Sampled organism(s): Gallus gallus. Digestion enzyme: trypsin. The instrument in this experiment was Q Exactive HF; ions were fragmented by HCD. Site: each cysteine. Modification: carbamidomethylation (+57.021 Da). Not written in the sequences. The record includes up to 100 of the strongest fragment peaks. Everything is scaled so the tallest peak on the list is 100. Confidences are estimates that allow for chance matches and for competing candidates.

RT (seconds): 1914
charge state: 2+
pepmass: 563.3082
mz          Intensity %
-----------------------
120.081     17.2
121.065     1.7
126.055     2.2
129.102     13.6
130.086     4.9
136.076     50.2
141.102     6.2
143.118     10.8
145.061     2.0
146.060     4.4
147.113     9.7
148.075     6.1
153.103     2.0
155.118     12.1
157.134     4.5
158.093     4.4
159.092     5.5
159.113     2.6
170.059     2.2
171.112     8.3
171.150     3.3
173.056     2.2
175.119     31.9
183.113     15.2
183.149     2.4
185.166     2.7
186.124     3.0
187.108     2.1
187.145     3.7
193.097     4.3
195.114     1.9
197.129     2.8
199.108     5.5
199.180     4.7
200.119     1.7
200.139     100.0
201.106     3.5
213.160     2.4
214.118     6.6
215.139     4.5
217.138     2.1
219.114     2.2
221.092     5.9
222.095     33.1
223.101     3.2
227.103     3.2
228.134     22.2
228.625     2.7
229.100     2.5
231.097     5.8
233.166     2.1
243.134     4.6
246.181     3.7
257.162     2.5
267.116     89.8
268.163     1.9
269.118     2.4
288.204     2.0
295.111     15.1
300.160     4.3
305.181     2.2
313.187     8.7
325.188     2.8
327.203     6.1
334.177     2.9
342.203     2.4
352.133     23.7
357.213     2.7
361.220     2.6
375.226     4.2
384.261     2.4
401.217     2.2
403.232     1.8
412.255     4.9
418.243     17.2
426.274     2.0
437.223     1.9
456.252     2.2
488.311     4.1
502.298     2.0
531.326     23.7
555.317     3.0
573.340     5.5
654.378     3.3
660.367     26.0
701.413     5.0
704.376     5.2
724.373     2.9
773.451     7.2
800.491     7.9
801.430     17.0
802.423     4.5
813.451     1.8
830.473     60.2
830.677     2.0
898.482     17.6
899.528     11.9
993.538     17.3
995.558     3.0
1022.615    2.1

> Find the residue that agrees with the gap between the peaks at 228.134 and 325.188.
Measured gap 97.054 versus residue mass 97.053: a match to proline (P).

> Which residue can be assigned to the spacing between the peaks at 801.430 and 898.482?
The peaks are 97.052 apart, matching proline (P) with residue mass 97.053.

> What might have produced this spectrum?
NLPPMAVLDR 0.99

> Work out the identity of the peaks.
a2 at 200.139; y1 at 175.119; b2 at 228.134; y8 at 898.482; y7 at 801.430; y5 at 573.340; y6 at 704.376; y1-NH3 at 158.093; b3 at 325.188; y7²⁺ at 401.217; y4 at 502.298; y3 at 403.232

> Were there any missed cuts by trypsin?
No missed sites.

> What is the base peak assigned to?
m/z 200.139 is due to a2, that is, the first 2 residues (NL), charge 1+, minus CO.

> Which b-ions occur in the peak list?
b2 and b3.

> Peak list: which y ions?
y1, y3, y4, y5, y6, y7 and y8.